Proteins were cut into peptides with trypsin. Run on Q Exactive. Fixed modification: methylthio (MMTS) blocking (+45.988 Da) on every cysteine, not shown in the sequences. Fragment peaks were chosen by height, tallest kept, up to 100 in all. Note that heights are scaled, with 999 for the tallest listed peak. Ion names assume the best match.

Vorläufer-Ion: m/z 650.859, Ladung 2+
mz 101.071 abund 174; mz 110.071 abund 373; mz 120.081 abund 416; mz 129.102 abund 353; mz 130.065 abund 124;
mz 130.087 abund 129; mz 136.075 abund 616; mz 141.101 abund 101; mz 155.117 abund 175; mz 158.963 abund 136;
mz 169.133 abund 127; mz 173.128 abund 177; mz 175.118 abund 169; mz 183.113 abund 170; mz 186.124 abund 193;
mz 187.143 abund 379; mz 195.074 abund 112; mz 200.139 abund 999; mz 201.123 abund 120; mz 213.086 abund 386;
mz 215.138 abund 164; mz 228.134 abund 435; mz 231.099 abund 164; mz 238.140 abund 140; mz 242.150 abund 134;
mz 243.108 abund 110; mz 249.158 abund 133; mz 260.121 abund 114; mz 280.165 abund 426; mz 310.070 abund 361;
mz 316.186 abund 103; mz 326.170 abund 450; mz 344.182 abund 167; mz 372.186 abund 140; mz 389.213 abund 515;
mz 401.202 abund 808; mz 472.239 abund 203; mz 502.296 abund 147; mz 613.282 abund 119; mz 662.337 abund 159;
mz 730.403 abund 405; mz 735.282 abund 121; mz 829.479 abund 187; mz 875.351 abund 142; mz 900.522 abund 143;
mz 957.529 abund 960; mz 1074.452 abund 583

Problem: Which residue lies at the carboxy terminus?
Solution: Lysine, symbol K.

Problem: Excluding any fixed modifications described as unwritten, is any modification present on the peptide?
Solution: Yes, this peptide has acetylation on the N-terminus.

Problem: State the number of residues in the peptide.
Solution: Residues: 12.

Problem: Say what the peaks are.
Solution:
389.21 → y3 +NQK
502.30 → y4 +L
730.40 → y6 +DI
829.48 → y7 +V
900.52 → y8 +A
957.53 → y9 +G
231.10 → b2 +[+42.0106]-ST
344.18 → b3 +I
401.20 → b4 +G
472.24 → b5 +A
129.10 → y1-H2O
130.09 → y1-NH3
372.19 → y3-NH3
213.09 → b2-H2O
326.17 → b3-H2O
316.19 → a3
228.13 → int(GAV)
242.15 → int(IGA)
101.07 → Q immonium

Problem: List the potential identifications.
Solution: [+42.0106]-STIGAVDILNQK (confidence 99%)